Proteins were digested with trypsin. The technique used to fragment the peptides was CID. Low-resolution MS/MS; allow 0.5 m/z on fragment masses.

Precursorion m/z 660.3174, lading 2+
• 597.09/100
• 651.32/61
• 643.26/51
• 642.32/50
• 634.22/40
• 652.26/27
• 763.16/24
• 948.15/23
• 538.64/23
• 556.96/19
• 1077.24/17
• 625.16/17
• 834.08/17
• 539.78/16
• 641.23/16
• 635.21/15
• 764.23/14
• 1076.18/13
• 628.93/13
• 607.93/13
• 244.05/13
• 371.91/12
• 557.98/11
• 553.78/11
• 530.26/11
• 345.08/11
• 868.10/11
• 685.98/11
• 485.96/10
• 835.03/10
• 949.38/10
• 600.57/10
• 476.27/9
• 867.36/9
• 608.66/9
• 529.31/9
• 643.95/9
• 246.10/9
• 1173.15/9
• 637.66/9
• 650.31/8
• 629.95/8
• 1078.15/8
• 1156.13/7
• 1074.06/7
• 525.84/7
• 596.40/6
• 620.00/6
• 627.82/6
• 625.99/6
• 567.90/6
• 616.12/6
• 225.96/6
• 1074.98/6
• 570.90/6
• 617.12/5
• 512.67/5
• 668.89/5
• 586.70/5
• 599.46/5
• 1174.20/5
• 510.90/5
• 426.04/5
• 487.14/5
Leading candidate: NEQNAEGTMVVK
Conf.: high
PTMs: none; Molecular formula: C53H90N16O21S; Calculated mass: 1318.6187 Da; Precursor mass error: +1.2 ppm; Bonds covered: 9 of 11; Precursor neutral mass: 1318.620 Da; Residues the ladder does not order: N1-E2, G7-T8
Fragment assignments: y2 at 246.10, y3 at 345.08, y4 at 476.27, y6 at 634.22, y7 at 763.16, y8 at 834.08, y9 at 948.15, y10 at 1076.18, y10^2+ at 538.64, b2 at 244.05, b3 at 371.91, b4 at 485.96, b5 at 556.96, b6 at 685.98, b10 at 1074.06, b11 at 1173.15, y6-H2O at 616.12, b2-H2O at 225.96, b6-NH3 at 668.89, b11-NH3 at 1156.13, parent-H2O^2+ at 651.32, b4 M+1 at 487.14, y6 M+1 at 635.21, y7 M+1 at 764.23, y8 M+1 at 835.03, b10 M+1 at 1074.98, b11 M+1 at 1174.20